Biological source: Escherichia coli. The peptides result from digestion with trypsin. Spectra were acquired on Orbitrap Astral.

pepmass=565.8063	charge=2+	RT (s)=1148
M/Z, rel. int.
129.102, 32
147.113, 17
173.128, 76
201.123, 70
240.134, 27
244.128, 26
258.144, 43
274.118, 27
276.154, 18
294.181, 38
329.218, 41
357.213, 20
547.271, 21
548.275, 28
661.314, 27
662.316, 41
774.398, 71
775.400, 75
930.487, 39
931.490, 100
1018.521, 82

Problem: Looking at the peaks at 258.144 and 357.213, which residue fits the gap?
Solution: The gap comes to 99.069. The residue that fits is valine (V), residue mass 99.068.

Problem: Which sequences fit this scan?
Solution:
  LSGVLNGVDEK, confident, 99%

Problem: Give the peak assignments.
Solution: 147.113: y1; 276.154: y2; 547.271: y5; 661.314: y6; 774.398: y7; 930.487: y9; 201.123: b2; 258.144: b3; 357.213: b4; 129.102: y1-H2O; 240.134: b3-H2O; 173.128: a2; 329.218: a4; 244.128: internal SGV

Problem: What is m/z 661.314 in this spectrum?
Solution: That peak, m/z 661.314, is y6: the last 6 residues (NGVDEK), charge 1+.